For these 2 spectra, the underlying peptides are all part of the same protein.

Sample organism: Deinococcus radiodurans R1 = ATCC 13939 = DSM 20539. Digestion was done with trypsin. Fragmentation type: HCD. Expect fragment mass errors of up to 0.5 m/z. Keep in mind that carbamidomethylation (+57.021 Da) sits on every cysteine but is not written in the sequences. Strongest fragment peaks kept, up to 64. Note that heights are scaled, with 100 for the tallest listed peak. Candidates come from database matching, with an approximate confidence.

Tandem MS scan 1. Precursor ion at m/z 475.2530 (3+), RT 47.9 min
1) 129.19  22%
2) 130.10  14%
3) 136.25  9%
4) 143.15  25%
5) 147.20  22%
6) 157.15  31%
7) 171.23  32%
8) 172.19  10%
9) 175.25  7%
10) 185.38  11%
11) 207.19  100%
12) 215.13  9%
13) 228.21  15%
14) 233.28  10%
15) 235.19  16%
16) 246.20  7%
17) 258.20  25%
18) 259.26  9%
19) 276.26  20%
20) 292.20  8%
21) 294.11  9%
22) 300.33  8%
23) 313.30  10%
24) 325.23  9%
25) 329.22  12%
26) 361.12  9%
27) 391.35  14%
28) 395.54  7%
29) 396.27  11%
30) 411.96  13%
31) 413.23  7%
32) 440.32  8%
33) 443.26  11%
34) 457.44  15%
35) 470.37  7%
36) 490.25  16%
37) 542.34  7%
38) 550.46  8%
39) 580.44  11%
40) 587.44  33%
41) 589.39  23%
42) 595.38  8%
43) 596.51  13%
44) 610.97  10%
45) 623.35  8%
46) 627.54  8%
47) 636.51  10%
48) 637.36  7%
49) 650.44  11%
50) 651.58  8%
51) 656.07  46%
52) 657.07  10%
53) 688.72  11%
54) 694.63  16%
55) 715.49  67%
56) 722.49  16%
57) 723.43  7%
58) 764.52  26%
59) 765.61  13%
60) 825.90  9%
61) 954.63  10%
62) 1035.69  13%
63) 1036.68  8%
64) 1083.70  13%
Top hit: LGGIEEHVVVDEK
Est. probability: 99%
Close rivals: none close
Peaks accounted for: [(129.19, "y1-H2O"), (143.15, "a2"), (147.20, "y1"), (171.23, "b2"), (228.21, "b3"), (258.20, "y2-H2O"), (276.26, "y2"), (300.33, "b6++"), (391.35, "y3"), (413.23, "y7++"), (470.37, "b5"), (490.25, "y4"), (542.34, "y9++"), (589.39, "y5"), (627.54, "y11++"), (656.07, "y12++"), (954.63, "y8"), (1083.70, "y9")]

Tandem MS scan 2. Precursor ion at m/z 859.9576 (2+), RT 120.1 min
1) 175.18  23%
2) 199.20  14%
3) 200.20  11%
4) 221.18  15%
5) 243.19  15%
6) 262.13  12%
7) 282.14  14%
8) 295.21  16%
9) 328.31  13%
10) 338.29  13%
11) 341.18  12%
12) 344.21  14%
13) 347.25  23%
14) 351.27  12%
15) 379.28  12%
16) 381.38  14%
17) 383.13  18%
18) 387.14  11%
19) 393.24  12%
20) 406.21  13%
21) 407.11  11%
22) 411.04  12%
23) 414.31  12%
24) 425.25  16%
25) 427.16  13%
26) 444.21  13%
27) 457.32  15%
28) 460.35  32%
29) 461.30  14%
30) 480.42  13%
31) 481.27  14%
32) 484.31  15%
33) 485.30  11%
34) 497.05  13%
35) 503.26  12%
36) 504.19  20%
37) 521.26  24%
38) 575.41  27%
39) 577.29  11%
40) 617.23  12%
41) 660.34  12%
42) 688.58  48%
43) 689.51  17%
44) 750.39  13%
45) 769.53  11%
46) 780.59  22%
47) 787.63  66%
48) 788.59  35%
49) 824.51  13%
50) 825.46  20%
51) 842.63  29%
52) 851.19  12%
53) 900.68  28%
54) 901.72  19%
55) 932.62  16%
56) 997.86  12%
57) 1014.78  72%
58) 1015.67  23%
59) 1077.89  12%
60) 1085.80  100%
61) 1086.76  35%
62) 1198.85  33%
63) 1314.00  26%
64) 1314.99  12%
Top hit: YGGQDLANIVIDLATR
Est. probability: 99%
Close rivals: none close
Peaks accounted for: [(175.18, "y1"), (221.18, "b2"), (347.25, "y3"), (406.21, "b4"), (460.35, "y4"), (503.26, "b5-H2O"), (504.19, "b5-NH3"), (521.26, "b5"), (575.41, "y5"), (688.58, "y6"), (689.51, "y6 iso1"), (769.53, "y7-H2O or y15-H2O++"), (787.63, "y7"), (788.59, "y7 iso1"), (851.19, "parent-H2O++"), (900.68, "y8"), (901.72, "y8 iso1"), (932.62, "b9"), (1014.78, "y9"), (1015.67, "y9 iso1"), (1085.80, "y10"), (1086.76, "y10 iso1"), (1198.85, "y11"), (1314.00, "y12"), (1314.99, "y12 iso1")]

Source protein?
Fructose-bisphosphate aldolase (DR_1589, Q9RU07).

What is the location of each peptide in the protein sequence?
YGGQDLANIVIDLATR (55-70), LGGIEEHVVVDEK (136-148).

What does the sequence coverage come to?
10% of the sequence (29 out of 305 residues).